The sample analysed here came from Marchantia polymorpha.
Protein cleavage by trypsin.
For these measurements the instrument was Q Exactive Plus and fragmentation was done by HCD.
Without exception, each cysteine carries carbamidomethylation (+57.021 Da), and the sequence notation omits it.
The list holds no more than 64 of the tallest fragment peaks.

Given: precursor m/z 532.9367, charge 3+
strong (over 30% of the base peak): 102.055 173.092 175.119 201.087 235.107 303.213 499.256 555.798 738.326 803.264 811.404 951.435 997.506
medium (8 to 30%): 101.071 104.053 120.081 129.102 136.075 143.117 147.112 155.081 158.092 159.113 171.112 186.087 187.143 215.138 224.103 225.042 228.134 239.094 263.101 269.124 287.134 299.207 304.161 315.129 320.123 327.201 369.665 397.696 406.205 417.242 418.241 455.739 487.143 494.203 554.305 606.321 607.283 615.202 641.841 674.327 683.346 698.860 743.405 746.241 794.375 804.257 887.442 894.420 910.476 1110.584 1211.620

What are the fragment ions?
y(1) +R (175.119); y(2) +E (304.161); y(3) +I (417.242); y(4) +H (554.305); y(5) +E (683.346); y(6) +Q (811.404); y(6)++ (406.205); y(7) +V (910.476); y(7)++ (455.739); y(8) +S (997.506); y(8)++ (499.256); y(9) +L (1110.584); y(9)++ (555.798); y(10)++ +T (606.321); y(11)++ +A (641.841); y(12)++ +N (698.860); b(2) +AE (201.087); b(3) +N (315.129); y(1)-NH3 (158.092); y(6)-NH3 (794.375); y(6)-NH3++ (397.696); a(2) (173.092); a(3) (287.134); NA internal (186.087); TL-CO internal (187.143); TL internal (215.138); Q immonium (101.071); E immonium (102.055)

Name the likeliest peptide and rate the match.
AENATLSVQEHIER (prob. 0.99)
Probable co-eluting peptide: IGGVMIM(ox)GDR/2 at m/z 532.77, with b(2) (171.112); b(3) (228.134); b(4) (327.201); y(4) (494.203); y(5) (607.283); y(6) (738.326); y(8) (894.420); y(9) (951.435)